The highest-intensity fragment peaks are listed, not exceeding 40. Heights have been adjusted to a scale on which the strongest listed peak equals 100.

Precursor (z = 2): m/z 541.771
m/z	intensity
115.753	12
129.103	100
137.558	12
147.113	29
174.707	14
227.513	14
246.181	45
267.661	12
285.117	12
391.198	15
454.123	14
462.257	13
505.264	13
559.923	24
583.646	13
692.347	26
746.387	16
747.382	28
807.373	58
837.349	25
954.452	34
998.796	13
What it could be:
- KFN[Deamidated]TETDVK	99%
PTMs: deamidation on N3 | Calculated monoisotopic mass: 1081.5292 Da | Matched intensity: 59% | Observed mass: 1081.527 Da
Annotated peaks: {"y1-H2O": 129.103, "y1": 147.113, "y2": 246.181, "b3": 391.198, "y4": 462.257, "y6": 692.347, "y7": 807.373, "y8": 954.452}

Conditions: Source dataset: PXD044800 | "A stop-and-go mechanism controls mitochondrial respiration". In terms of species, the sample is from Saccharomyces cerevisiae. Sample conditions: material: mitochondria. The peptides result from digestion with trypsin. Analysis was carried out on Orbitrap Exploris 480.